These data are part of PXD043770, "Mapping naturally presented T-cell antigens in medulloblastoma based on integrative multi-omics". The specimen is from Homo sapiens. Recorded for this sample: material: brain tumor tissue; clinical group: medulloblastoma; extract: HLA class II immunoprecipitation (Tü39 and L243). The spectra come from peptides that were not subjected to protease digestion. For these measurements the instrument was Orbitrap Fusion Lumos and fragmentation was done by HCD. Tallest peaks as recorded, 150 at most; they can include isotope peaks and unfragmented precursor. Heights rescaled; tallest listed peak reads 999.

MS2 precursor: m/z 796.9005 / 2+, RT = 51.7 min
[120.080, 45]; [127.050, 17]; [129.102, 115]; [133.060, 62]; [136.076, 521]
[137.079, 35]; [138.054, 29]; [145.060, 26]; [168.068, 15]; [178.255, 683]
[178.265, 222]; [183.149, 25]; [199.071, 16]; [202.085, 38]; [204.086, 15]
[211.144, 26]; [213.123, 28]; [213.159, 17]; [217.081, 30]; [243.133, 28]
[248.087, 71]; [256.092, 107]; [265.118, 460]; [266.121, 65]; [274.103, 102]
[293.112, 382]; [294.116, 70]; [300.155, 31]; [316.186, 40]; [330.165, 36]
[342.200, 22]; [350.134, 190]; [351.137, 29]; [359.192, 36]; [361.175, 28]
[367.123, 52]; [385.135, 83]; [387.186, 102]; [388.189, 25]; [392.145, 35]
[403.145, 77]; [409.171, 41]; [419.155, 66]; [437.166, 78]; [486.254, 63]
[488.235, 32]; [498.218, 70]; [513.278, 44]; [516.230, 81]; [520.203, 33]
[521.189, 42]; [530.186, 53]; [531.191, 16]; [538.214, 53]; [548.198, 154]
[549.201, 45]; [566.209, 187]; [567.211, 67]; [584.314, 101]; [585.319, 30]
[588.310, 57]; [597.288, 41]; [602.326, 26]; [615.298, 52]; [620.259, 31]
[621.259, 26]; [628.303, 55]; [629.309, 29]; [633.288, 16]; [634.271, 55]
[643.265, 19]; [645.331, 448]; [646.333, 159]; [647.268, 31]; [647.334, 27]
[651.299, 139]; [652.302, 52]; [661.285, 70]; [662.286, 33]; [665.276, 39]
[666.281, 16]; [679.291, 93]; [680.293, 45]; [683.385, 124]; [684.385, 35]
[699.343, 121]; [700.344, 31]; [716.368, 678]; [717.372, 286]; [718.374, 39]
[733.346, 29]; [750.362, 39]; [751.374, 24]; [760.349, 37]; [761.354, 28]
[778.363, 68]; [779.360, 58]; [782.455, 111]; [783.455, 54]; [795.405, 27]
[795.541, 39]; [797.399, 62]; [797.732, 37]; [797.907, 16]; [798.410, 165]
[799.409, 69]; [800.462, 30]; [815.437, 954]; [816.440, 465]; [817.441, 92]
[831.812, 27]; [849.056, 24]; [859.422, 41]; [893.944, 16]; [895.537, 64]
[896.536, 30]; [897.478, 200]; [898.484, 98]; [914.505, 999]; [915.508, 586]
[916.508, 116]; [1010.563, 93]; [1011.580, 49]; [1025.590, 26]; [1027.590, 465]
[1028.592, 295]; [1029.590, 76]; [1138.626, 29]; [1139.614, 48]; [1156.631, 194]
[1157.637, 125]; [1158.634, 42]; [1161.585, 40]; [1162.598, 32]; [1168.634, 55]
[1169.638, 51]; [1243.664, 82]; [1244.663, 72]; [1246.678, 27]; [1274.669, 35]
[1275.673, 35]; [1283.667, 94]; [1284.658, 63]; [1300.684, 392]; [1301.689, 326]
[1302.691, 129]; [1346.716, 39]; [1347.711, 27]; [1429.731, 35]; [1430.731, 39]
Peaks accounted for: 133.06 = y1; 248.09 = y2; 588.31 = y5; 645.33 = y6; 716.37 = y7; 815.44 = y8; 914.51 = y9; 1027.59 = y10; 1156.63 = y11; 1243.66 = y12; 1300.68 = y13; 1429.73 = y14; 293.11 = b2; 350.13 = b3; 437.17 = b4; 566.21 = b5; 679.29 = b6; 778.36 = b7; 1161.59 = b11; 1274.67 = b12; 628.30 = y6-NH3; 699.34 = y7-NH3; 897.48 = y9-NH3; 1010.56 = y10-NH3; 1138.63 = y11-H2O; 1139.61 = y11-NH3; 1283.67 = y13-NH3; 419.16 = b4-H2O; 548.20 = b5-H2O; 661.29 = b6-H2O; 760.35 = b7-H2O; 859.42 = b8-H2O; 265.12 = a2; 409.17 = a4; 538.21 = a5; 651.30 = a6; 750.36 = a7; 1246.68 = a12; 127.05 = internal GS-H2O; 145.06 = internal GS; 199.07 = internal SE-H2O; 213.16 = internal IV; 217.08 = internal SE; 243.13 = internal EI; 256.09 = internal EGS-H2O; 274.10 = internal EGS; 300.16 = internal IAD; 330.17 = internal SEI; 342.20 = internal EIV; 387.19 = internal GSEI; 403.15 = internal EGSE; 136.08 = immonium Y; 137.08 = immonium Y M+1; 266.12 = a2 M+1; 294.12 = b2 M+1; 351.14 = b3 M+1; 388.19 = internal GSEI M+1; 549.20 = b5-H2O M+1; 567.21 = b5 M+1; 629.31 = y6-NH3 M+1; 646.33 = y6 M+1; 647.33 = y6 M+2; 652.30 = a6 M+1; 662.29 = b6-H2O M+1; 680.29 = b6 M+1; 700.34 = y7-NH3 M+1; 717.37 = y7 M+1; 718.37 = y7 M+2; 761.35 = b7-H2O M+1; 779.36 = b7 M+1; 816.44 = y8 M+1; 817.44 = y8 M+2; 898.48 = y9-NH3 M+1; 915.51 = y9 M+1; 916.51 = y9 M+2; 1028.59 = y10 M+1; 1029.59 = y10 M+2; 1157.64 = y11 M+1; 1158.63 = y11 M+2; 1162.60 = b11 M+1; 1244.66 = y12 M+1; 1275.67 = b12 M+1; 1301.69 = y13 M+1; 1302.69 = y13 M+2; 1430.73 = y14 M+1
Suggested sequence: YEGSEIVVAGRIADN
How sure: 0.99
Molecular formula: C68H109N19O25
Backbone bonds with an ion: 14 of 14
Source protein: Inter-alpha-trypsin inhibitor heavy chain H1 (ITIH1, P19827)
Residues: 504-518
Organism: Homo sapiens
Order not fixed by the main ion series: none